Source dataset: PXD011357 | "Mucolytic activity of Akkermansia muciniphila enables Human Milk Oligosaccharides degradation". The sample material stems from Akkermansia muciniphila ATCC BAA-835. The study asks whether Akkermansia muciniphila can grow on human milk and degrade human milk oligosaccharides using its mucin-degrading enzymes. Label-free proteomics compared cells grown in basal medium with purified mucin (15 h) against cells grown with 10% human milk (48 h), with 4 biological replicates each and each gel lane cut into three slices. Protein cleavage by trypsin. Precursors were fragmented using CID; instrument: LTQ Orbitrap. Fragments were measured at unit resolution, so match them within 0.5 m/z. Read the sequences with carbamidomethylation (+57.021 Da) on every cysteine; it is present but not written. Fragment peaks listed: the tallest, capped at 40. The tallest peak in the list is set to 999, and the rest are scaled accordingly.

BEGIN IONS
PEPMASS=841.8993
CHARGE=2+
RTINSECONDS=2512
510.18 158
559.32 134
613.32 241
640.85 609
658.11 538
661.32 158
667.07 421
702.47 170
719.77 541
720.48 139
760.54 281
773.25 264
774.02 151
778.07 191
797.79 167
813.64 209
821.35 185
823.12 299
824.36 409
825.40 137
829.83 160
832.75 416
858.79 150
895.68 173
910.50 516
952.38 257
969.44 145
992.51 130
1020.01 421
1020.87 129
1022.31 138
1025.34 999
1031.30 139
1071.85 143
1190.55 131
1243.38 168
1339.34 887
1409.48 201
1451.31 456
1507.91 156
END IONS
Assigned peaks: 910.50 y7, 1025.34 y8 +D, 1339.34 y11 +SNI, 719.77 y12^2 +V, 658.11 b6, 773.25 b7 +D, 1451.31 b12, 661.32 y11-18^2, 832.75 p-18^2
Shortlist:
1) MLVSNIDWDDYVGR, 0.90
Molecular formula: C74H111N19O24S
Calculated mass: 1681.7770 Da
Error: +4.2 ppm
Matched intensity: 42%
Cleavages seen: 5 of 13
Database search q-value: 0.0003
From protein: Large ribosomal subunit assembly factor BipA (bipA, B2UQ24)
Organism: Akkermansia muciniphila
Precursor neutral mass: 1681.784 Da
Residues whose order the peaks leave open: M1-L2, S4-I6, W8-V12, G13-R14